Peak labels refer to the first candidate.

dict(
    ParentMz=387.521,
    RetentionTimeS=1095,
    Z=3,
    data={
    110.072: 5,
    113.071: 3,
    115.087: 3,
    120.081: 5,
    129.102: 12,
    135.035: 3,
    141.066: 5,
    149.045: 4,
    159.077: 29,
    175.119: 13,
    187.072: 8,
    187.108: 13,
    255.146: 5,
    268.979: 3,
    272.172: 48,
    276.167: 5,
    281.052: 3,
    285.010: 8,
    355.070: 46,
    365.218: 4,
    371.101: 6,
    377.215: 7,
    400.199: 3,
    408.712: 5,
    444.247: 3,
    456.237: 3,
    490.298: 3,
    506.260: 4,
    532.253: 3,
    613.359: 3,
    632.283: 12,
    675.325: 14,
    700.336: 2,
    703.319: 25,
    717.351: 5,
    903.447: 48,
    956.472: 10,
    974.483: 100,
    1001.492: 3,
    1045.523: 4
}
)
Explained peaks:
175.119 → y1+ +R
272.172 → y2+ +P
532.253 → y4+ +ME
408.712 → y6++ +QR
903.447 → y7+ +S
974.483 → y8+ +A
1045.523 → y9+ +A
187.072 → b2+ +DA
255.146 → y2-NH3+
400.199 → y6-NH3++
956.472 → y8-H2O+
159.077 → a2+
Possible sequences:
1. DAASQRMEPR - 99%
PTMs: none; Monoisotopic mass: 1159.5404 Da; Intensity explained: 57%; Bond coverage: 7 of 9; Protein match: HLA class I histocompatibility antigen, A alpha chain (HLA-A, P04439); Position in protein: 63-72

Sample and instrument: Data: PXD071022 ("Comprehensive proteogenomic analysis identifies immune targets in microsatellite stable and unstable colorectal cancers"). Sample organism: Homo sapiens. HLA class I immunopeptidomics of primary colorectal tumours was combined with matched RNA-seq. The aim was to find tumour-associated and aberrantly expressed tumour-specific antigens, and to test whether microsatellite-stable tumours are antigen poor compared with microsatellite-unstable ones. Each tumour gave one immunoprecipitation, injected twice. Experimental condition: material: primary tumor tissue (colon); clinical group: colorectal adenocarcinoma; extract: HLA class I peptides (W6/32 immunoprecipitation). Which protease was used? None; the peptides were measured undigested. Run on Orbitrap Ascend.